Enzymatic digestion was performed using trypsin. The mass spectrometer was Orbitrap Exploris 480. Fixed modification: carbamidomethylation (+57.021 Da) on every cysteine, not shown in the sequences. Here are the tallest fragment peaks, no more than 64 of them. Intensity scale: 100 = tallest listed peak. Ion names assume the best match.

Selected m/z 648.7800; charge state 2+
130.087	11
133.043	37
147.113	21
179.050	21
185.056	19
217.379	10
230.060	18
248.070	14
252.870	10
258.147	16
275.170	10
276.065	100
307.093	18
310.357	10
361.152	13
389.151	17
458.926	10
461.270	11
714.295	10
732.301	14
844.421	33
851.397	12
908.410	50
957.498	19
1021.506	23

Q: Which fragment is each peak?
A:
130.087 y_1-NH3
133.043 a_1
147.113 y_1
248.070 a_2
258.147 y_2-NH3
275.170 y_2
276.065 b_2
361.152 a_3
389.151 b_3
461.270 y_4
844.421 y_8-CH4SO
851.397 y_7
908.410 y_8
957.498 y_9-CH4SO
1021.506 y_9

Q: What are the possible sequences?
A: CDIGNM(ox)ESVQK, probability 99%

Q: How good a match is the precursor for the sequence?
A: Calculated m/z 648.7816 implies an error of -2.4 ppm.

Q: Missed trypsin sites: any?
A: Missed cleavages: none.